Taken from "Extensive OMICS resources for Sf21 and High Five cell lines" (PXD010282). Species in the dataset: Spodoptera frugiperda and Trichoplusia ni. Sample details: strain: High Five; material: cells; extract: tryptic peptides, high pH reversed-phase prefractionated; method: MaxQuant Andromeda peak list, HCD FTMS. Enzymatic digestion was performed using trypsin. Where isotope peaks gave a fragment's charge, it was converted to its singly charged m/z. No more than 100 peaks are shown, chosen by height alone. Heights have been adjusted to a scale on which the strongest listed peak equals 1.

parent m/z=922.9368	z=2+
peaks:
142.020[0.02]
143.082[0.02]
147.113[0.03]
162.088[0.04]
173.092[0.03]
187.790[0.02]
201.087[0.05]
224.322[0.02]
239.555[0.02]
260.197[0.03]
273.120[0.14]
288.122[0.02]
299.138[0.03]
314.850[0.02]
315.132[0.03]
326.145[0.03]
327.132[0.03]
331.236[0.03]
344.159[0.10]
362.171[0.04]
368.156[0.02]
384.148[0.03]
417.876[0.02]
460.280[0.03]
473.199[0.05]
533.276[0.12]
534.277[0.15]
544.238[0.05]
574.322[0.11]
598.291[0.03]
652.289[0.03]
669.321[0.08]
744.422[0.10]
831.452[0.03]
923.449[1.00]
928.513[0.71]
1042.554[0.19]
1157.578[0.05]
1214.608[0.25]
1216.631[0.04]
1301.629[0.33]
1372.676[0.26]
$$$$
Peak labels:
147.113	y1
260.197	y2
331.236	y3
460.280	y4
574.322	y5
744.422	y7
831.452	y8
928.513	y9
1042.554	y10
1157.578	y11
1214.608	y12
1301.629	y13
1372.676	y14
201.087	b2
288.122	b3
473.199	b5
544.238	b6
327.132	b4-H2O
173.092	a2
273.120	internal SGQ
299.138	internal NPS
315.132	internal NEA
344.159	internal SGQA
Suggested sequence: AESGQASGN(deam)NPSGLNEAIK
Est. probability: 0.98
Elemental formula: C74H121N23O32
Calculated mass: 1843.8548 Da
Share of listed intensity explained: 60%
Bonds covered: 15 of 18
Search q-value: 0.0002
Source protein: Alanine--tRNA ligase (LOC113501557, A0A7E5WDQ2)
Position in protein: 937-955
Measured neutral mass: 1843.859 Da